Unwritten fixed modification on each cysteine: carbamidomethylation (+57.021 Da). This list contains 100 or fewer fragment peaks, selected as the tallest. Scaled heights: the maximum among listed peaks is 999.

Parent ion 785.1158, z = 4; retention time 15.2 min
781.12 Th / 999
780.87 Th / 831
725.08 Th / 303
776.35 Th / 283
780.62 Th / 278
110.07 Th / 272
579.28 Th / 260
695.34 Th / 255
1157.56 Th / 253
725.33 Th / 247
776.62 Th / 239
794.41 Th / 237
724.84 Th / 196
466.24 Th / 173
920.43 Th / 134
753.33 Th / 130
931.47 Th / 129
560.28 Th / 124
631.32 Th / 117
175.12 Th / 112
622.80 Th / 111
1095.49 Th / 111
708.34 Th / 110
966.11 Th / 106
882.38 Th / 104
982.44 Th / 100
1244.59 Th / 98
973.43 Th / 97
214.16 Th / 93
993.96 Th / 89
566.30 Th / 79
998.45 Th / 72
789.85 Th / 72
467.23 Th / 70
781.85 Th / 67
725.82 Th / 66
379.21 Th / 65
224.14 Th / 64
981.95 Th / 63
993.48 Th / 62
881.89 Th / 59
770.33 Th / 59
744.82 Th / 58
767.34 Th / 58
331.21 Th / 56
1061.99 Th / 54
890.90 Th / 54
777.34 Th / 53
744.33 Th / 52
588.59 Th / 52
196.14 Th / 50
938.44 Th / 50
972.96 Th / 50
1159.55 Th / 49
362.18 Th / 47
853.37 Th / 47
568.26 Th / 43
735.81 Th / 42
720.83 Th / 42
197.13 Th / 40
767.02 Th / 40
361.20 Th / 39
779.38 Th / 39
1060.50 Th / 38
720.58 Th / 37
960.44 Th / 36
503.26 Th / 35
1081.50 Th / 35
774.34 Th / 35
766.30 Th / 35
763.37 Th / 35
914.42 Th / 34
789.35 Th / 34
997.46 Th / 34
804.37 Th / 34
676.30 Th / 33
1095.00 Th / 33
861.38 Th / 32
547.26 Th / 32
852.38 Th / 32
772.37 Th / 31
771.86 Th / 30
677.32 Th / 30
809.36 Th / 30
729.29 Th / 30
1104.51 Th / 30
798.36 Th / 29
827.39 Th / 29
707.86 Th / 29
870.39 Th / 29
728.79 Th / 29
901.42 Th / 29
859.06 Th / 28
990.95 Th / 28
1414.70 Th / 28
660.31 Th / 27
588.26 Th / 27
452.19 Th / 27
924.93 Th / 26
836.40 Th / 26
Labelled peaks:
ion	m/z
y1	175.12
y3	467.23
y4	566.30
y5	695.34
y6	794.41
y7	931.47
y7²⁺	466.24
y8	1060.50
y9	1157.56
y9²⁺	579.28
y10	1244.59
y10²⁺	622.80
y12	1414.70
y12²⁺	707.86
y14²⁺	836.40
y17²⁺	993.48
y18²⁺	1061.99
y18³⁺	708.34
y23³⁺	901.42
y24³⁺	920.43
y25³⁺	966.11
b3	379.21
b14²⁺	798.36
b16²⁺	890.90
b18²⁺	990.95
y5-H2O	677.32
y13-NH3²⁺	763.37
b2-H2O	224.14
b3-H2O	361.20
b3-NH3	362.18
b5-NH3	547.26
b6-NH3	676.30
b7-NH3	804.37
b8-NH3	861.38
b9-H2O	997.46
b9-NH3	998.45
b10-NH3²⁺	568.26
b12-H2O²⁺	660.31
b13-H2O²⁺	724.84
b14-H2O²⁺	789.35
b14-NH3²⁺	789.85
b15-H2O²⁺	853.37
b16-H2O²⁺	881.89
b16-NH3²⁺	882.38
b17-H2O²⁺	938.44
b18-H2O²⁺	981.95
b18-NH3²⁺	982.44
b20-H2O²⁺	1095.00
b20-NH3²⁺	1095.49
a2	214.16
prec-H2O⁴⁺	780.62
prec-NH3⁴⁺	780.87
internal HGQE	452.19
H immonium	110.07
prec-NH3⁴⁺ isotope	781.12
Best hit: QLHGQEQGHHGQEEQGLSPEHVEVYER, 0.99
Mods: none
Molecular formula: C132H197N43O47
Theoretical neutral mass: 3136.4347 Da
Error: -0.2 ppm
Intensity explained: 68%
Source protein: Protamine-2 (PRM2, P04554)
Organism: Homo sapiens
Precursor neutral mass: 3136.434 Da
Peptide ends: one end was not made by the enzyme
Stretches of unproven order: Q1-L2, Q5-H9, G11-E13, Y25-E26

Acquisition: Organism(s): Homo sapiens. Conditions of this sample: material: sperm; extract: acid-extracted protamines, gel bands of protamine 1 and 2. Enzyme used for proteolysis: trypsin. The instrument used was Orbitrap Fusion Lumos.